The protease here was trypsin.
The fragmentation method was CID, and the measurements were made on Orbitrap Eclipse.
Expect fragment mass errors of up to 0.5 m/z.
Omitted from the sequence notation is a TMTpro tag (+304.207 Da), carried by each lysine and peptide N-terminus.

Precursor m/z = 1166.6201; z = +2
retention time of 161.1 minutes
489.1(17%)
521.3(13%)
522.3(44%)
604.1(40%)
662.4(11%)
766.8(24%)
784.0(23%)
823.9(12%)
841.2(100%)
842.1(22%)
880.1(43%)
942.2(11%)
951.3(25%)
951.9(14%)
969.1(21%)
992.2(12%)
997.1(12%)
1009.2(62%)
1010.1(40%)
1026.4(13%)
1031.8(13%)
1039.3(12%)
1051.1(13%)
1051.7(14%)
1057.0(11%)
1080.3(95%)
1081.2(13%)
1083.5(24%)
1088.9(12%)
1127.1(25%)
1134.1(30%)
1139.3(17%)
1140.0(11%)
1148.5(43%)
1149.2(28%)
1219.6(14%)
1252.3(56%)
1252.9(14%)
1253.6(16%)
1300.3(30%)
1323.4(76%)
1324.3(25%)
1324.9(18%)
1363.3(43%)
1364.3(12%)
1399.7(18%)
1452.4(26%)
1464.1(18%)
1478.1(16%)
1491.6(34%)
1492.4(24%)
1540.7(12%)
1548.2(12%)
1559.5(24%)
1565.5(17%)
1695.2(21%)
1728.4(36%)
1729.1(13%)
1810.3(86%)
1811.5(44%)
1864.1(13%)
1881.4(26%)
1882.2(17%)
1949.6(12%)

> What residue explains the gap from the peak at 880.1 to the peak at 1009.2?
The gap is 129.1, which matches glutamate (E), residue mass 129.0.

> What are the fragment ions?
m/z 489.1: b2
m/z 522.3: y2
m/z 604.1: b3
m/z 662.4: y10^2
m/z 784.0: y4
m/z 841.2: y5
m/z 842.1: y5 13C
m/z 880.1: b5
m/z 951.3: y6-H2O
m/z 969.1: y6
m/z 1009.2: b6
m/z 1010.1: b6 13C
m/z 1080.3: b7
m/z 1081.2: b7 13C
m/z 1139.3: a8
m/z 1149.2: b8-H2O
m/z 1252.3: y9
m/z 1323.4: y10
m/z 1324.3: y10 13C
m/z 1363.3: b10
m/z 1364.3: b10 13C
m/z 1452.4: y11
m/z 1491.6: b11
m/z 1492.4: b11 13C
m/z 1565.5: y12

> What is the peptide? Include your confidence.
1. ALDM(+31.99)LEASPVQGFDAK (confidence 0.85)

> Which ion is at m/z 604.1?
The identity of the m/z 604.1 peak is b3: the first 3 residues (ALD), charge 1+.

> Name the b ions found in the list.
b2, b3, b5, b6, b7, b10 and b11.